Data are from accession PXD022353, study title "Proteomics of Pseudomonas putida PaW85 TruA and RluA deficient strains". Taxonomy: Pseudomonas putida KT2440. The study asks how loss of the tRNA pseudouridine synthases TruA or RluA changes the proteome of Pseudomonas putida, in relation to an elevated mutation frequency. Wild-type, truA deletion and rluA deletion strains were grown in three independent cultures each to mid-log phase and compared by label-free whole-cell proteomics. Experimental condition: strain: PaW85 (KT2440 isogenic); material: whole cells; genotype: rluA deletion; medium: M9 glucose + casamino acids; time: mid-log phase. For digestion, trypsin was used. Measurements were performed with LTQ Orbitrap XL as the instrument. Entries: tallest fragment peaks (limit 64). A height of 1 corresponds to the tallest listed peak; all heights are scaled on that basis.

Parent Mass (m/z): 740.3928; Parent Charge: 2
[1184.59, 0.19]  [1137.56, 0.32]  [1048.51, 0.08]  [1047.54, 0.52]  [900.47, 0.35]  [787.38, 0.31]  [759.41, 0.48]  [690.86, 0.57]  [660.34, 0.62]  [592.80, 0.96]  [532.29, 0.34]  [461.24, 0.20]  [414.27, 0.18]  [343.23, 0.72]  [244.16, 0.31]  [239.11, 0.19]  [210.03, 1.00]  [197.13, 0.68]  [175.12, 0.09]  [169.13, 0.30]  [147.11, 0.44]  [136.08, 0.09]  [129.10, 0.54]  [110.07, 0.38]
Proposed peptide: VPVHFIN(deam)EEAPVK, strong
Explained intensity: 66% | Protein match: Large ribosomal subunit protein bL25 (rplY, Q88PX7)
Peak annotations: 110.07 H immonium; 129.10 y1-H2O; 147.11 y1; 169.13 a2; 197.13 b2; 343.23 y3; 414.27 y4; 592.80 y10++; 690.86 y12++; 787.38 y7; 900.47 y8; 1047.54 y9; 1048.51 b9-H2O; 1137.56 b10; 1184.59 y10